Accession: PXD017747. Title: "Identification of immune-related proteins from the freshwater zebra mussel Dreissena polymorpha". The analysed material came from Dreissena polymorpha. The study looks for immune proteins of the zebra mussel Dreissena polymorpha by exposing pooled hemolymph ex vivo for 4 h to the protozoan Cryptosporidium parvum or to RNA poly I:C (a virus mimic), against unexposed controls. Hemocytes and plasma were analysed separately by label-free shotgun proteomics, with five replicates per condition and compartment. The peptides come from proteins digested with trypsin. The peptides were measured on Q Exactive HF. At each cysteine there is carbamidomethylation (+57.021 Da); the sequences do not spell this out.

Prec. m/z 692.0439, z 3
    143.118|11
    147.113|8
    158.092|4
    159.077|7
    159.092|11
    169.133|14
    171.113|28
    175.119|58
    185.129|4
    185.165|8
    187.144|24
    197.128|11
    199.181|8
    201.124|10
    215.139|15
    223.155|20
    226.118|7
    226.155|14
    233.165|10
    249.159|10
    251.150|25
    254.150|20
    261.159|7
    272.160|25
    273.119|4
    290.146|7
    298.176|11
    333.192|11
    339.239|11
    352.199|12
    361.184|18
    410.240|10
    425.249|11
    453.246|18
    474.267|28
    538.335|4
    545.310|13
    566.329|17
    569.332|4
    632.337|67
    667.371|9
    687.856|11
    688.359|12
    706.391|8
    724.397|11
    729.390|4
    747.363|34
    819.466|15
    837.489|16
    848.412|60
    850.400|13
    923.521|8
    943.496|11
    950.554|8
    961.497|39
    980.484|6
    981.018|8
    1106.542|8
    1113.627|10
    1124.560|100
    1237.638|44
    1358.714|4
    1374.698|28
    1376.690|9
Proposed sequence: LGTLTTLHIYLTDSALADR (0.99)
Mods: none | Mass error: -0.4 ppm | Organism: Dreissena polymorpha
Peak assignments: 143.12 [a2], 158.09 [y1-NH3], 159.08 [GT internal], 171.11 [b2], 175.12 [y1], 185.13 [AL internal], 187.14 [TL-CO internal], 197.13 [TL-H2O internal], 215.14 [TL internal], 223.16 [LH-CO internal], 251.15 [LH internal], 254.15 [b3-H2O], 272.16 [b3], 273.12 [y2-NH3], 290.15 [y2], 352.20 [TLH internal], 361.18 [y3], 410.24 [b8-H2O++], 453.25 [TTLH internal], 474.27 [y4], 545.31 [y5], 569.33 [b6-H2O], 632.34 [y6], 687.86 [y12++], 688.36 [y12++ 13C], 747.36 [y7], 819.47 [b8-H2O], 837.49 [b8], 848.41 [y8], 961.50 [y9], 981.02 [y18++], 1106.54 [y10-H2O], 1113.63 [b10], 1124.56 [y10], 1237.64 [y11], 1374.70 [y12]